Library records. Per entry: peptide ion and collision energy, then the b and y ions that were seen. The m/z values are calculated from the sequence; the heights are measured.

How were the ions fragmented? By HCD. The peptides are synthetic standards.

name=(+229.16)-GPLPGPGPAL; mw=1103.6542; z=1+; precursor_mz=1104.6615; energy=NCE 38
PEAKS
203.139 <1.0%> <y2>; 287.192 <43.0%> <b1>; 300.192 <26.0%> <y3>;
357.213 <11.0%> <y4>; 384.244 <28.0%> <b2>; 454.266 <50.0%> <y5>;
497.328 <100.0%> <b3>; 511.287 <16.0%> <y6>; 594.381 <5.0%> <b4>;
608.340 <50.0%> <y7>; 651.403 <31.0%> <b5>; 721.424 <2.0%> <y8>;
748.456 <1.0%> <b6>; 805.477 <9.0%> <b7>; 818.477 <1.0%> <y9>;
973.567 <2.0%> <b9>
//

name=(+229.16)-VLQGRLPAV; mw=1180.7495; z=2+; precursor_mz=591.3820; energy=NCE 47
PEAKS
118.086 <3.0%> <y1>; 189.123 <15.0%> <y2>; 286.176 <70.0%> <y3>;
329.239 <100.0%> <b1>; 392.256 <60.0%> <b5 2+>; 399.260 <10.0%> <y4>;
442.323 <86.0%> <b2>; 497.324 <4.0%> <b7 2+>; 555.361 <4.0%> <y5>;
570.381 <53.0%> <b3>; 612.383 <13.0%> <y6>; 627.403 <35.0%> <b4>;
740.441 <12.0%> <y7>; 783.504 <2.0%> <b5>; 853.525 <26.0%> <y8>
//

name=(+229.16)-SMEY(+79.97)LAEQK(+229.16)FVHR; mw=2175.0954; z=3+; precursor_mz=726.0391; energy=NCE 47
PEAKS
175.119 <100.0%> <y1>; 312.178 <21.0%> <y2>; 317.202 <58.0%> <b1>;
411.246 <12.0%> <y3>; 448.243 <27.0%> <b2>; 458.290 <2.0%> <y5 2+>;
522.319 <3.0%> <y6 2+>; 558.315 <14.0%> <y4>; 577.285 <66.0%> <b3>;
809.901 <2.0%> <b9 2+>; 820.315 <24.0%> <b4>; 915.573 <2.0%> <y5>;
933.399 <8.0%> <b5>; 1004.436 <5.0%> <b6>; 1043.631 <2.0%> <y6>;
1133.479 <3.0%> <b7>; 1172.674 <2.0%> <y7>; 1243.711 <1.0%> <y8>;
1261.537 <2.0%> <b8>; 1356.795 <2.0%> <y9>
//

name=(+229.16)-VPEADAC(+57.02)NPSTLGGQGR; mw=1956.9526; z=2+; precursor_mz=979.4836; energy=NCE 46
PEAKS
175.119 <36.0%> <y1>; 232.140 <15.0%> <y2>; 329.239 <100.0%> <b1>;
360.199 <6.0%> <y3>; 417.220 <14.0%> <y4>; 426.291 <4.0%> <b2>;
474.242 <26.0%> <y5>; 555.334 <14.0%> <b3>; 587.326 <15.0%> <y6>;
626.371 <4.0%> <b4>; 688.374 <8.0%> <y7>; 741.398 <24.0%> <b5>;
775.406 <5.0%> <y8>; 812.435 <10.0%> <b6>; 872.458 <32.0%> <y9>;
972.466 <5.0%> <b7>; 986.501 <7.0%> <y10>; 1086.509 <5.0%> <b8>;
1146.532 <3.0%> <y11>; 1217.569 <19.0%> <y12>; 1332.596 <2.0%> <y13>;
1403.633 <2.0%> <y14>; 1629.729 <3.0%> <y16>
//

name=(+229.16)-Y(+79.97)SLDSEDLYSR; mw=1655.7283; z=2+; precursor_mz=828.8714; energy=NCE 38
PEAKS
175.119 <47.0%> <y1>; 262.151 <16.0%> <y2>; 425.214 <14.0%> <y3>;
435.204 <2.0%> <y7 2+>; 473.200 <27.0%> <b1>; 538.298 <100.0%> <y4>;
560.232 <18.0%> <b2>; 653.325 <19.0%> <y5>; 673.316 <13.0%> <b3>;
782.368 <4.0%> <y6>; 788.343 <51.0%> <b4>; 869.400 <46.0%> <y7>;
875.375 <6.0%> <b5>; 984.427 <7.0%> <y8>; 1004.418 <6.0%> <b6>;
1097.511 <4.0%> <y9>; 1119.444 <47.0%> <b7>; 1184.543 <10.0%> <y10>;
1232.529 <8.0%> <b8>; 1395.592 <2.0%> <b9>
//

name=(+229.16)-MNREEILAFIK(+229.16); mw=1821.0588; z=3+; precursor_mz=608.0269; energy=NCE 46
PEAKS
316.181 <16.0%> <b3 2+>; 361.211 <22.0%> <b1>; 376.276 <100.0%> <y1>;
380.702 <15.0%> <b4 2+>; 445.224 <97.0%> <b5 2+>; 475.254 <17.0%> <b2>;
489.360 <55.0%> <y2>; 501.766 <32.0%> <b6 2+>; 558.308 <40.0%> <b7 2+>;
593.826 <36.0%> <b8 2+>; 631.355 <5.0%> <b3>; 636.428 <34.0%> <y3>;
667.360 <5.0%> <b9 2+>; 707.465 <32.0%> <y4>; 760.397 <5.0%> <b4>;
820.549 <13.0%> <y5>; 889.440 <26.0%> <b5>; 933.633 <2.0%> <y6>;
1002.524 <13.0%> <b6>; 1062.676 <1.0%> <y7>; 1115.608 <10.0%> <b7>;
1186.645 <12.0%> <b8>; 1333.714 <5.0%> <b9>; 1446.798 <1.0%> <b10>
//

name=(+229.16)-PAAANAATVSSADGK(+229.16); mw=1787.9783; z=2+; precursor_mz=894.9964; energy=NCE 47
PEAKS
327.223 <7.0%> <b1>; 376.276 <14.0%> <y1>; 398.260 <100.0%> <b2>;
433.297 <73.0%> <y2>; 469.297 <70.0%> <b3>; 540.334 <35.0%> <b4>;
548.324 <8.0%> <y3>; 619.361 <4.0%> <y4>; 654.377 <38.0%> <b5>;
706.393 <4.0%> <y5>; 725.414 <18.0%> <b6>; 793.425 <4.0%> <y6>;
796.451 <8.0%> <b7>; 892.494 <2.0%> <y7>; 897.499 <4.0%> <b8>;
1064.578 <1.0%> <y9>
//

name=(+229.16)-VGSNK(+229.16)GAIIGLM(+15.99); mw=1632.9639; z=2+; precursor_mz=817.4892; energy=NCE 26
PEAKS
166.053 <9.0%> <y1>; 279.137 <4.0%> <y2>; 329.239 <11.0%> <b1>;
336.159 <5.0%> <y3>; 386.260 <1.0%> <b2>; 449.243 <10.0%> <y4>;
473.292 <3.0%> <b3>; 536.829 <10.0%> <b7 2+>; 562.327 <2.0%> <y5>;
593.371 <40.0%> <b8 2+>; 649.913 <85.0%> <b9 2+>; 678.424 <44.0%> <b10 2+>;
734.966 <100.0%> <b11 2+>; 944.593 <3.0%> <b5>; 1001.614 <1.0%> <b6>;
1072.651 <5.0%> <b7>; 1185.736 <10.0%> <b8>; 1298.820 <7.0%> <b9>;
1305.740 <4.0%> <y11>; 1468.925 <2.0%> <b11>
//

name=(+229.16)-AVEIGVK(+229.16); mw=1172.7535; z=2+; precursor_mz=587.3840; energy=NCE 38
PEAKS
301.207 <52.0%> <b1>; 376.276 <100.0%> <y1>; 400.276 <30.0%> <b2>;
475.344 <12.0%> <y2>; 529.318 <62.0%> <b3>; 532.366 <48.0%> <y3>;
642.402 <22.0%> <b4>; 645.450 <28.0%> <y4>; 699.424 <22.0%> <b5>;
774.492 <20.0%> <y5>; 798.492 <14.0%> <b6>; 873.561 <13.0%> <y6>
//